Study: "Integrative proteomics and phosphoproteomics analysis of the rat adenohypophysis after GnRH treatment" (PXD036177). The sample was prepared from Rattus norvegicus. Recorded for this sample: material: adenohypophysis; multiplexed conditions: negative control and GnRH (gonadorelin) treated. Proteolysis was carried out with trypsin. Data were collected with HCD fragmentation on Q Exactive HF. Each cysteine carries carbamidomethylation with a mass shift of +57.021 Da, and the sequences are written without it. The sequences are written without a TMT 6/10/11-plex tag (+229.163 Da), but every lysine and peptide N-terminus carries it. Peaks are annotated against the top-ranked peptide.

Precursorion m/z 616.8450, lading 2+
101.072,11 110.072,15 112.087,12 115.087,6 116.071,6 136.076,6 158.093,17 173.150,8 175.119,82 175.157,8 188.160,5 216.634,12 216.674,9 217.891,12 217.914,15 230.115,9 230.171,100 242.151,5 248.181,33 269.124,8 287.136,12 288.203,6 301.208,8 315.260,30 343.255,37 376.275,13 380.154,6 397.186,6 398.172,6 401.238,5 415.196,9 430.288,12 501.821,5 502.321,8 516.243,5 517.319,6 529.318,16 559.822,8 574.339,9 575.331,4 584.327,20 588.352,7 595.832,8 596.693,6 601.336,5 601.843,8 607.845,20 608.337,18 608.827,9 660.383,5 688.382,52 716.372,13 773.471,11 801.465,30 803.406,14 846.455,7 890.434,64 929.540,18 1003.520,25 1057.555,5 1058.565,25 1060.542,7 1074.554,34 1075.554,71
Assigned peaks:
immonium Q 101.072
immonium R-17 112.087
y1-17 158.093
y1 175.119
tag ion 230.171
internal IQ 242.151
y2-17 287.136
a1 315.260
b1 343.255
y3-17 415.196
b2 430.288
b3 517.319
b4 574.339
prec-18^2 607.845
prec-17^2 608.337
b5 688.382
y6 716.372
a6 773.471
b6 801.465
y7 803.406
y8 890.434
b7 929.540
b8 1058.565
Peptide: ISSGNIQER (confident)
Chemical formula: C48[13C]4H90N15[15N]O18
Calculated monoisotopic mass: 1231.6724 Da
Precursor error: +2.5 ppm
Bonds covered: 8 of 8
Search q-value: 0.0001
Precursor neutral mass: 1231.675 Da
Order taken from the database: none